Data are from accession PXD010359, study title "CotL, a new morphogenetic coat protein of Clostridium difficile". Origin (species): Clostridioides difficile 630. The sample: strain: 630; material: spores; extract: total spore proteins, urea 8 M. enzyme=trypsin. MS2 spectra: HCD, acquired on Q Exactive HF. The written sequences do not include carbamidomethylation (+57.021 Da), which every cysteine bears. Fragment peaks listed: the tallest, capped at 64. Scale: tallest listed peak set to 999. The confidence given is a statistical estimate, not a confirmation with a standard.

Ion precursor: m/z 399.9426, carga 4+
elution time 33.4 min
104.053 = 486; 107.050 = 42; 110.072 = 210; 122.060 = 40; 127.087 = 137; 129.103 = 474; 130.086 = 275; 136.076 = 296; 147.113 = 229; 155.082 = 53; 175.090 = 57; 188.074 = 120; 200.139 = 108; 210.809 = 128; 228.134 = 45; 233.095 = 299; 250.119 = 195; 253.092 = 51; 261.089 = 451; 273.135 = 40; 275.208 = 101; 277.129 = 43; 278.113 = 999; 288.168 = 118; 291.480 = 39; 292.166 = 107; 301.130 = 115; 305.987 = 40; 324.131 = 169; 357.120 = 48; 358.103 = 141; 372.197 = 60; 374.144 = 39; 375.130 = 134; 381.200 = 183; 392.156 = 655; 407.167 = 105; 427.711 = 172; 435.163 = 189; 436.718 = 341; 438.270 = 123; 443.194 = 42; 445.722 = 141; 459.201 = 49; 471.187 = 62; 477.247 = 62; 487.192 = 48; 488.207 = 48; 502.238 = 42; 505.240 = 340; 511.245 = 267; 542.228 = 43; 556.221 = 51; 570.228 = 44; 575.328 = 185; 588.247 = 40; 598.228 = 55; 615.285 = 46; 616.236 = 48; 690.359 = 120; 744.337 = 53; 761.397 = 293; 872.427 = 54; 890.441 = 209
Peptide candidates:
1. NYNLAMEADHYKK, probability 99%
Modified residues: none
Bond coverage: 11 of 12
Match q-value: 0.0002
Organism: Clostridioides difficile
Fragment matches: 147.113 -> y1, 275.208 -> y2, 438.270 -> y3, 575.328 -> y4, 288.168 -> y4^2, 690.359 -> y5, 761.397 -> y6, 381.200 -> y6^2, 890.441 -> y7, 445.722 -> y7^2, 511.245 -> y8^2, 278.113 -> b2, 392.156 -> b3, 505.240 -> b4, 129.103 -> y1-H2O, 130.086 -> y1-NH3, 372.197 -> y6-H2O^2, 872.427 -> y7-H2O, 436.718 -> y7-H2O^2, 502.238 -> y8-H2O^2, 261.089 -> b2-NH3, 374.144 -> b3-H2O, 375.130 -> b3-NH3, 250.119 -> a2, 477.247 -> a4, 200.139 -> internal NL-CO, 228.134 -> internal NL, 253.092 -> internal DH, 273.135 -> internal HY-CO, 292.166 -> internal YK, 301.130 -> internal HY, 324.131 -> internal ADH, 487.192 -> internal ADHY, 104.053 -> imm M, 110.072 -> imm H, 136.076 -> imm Y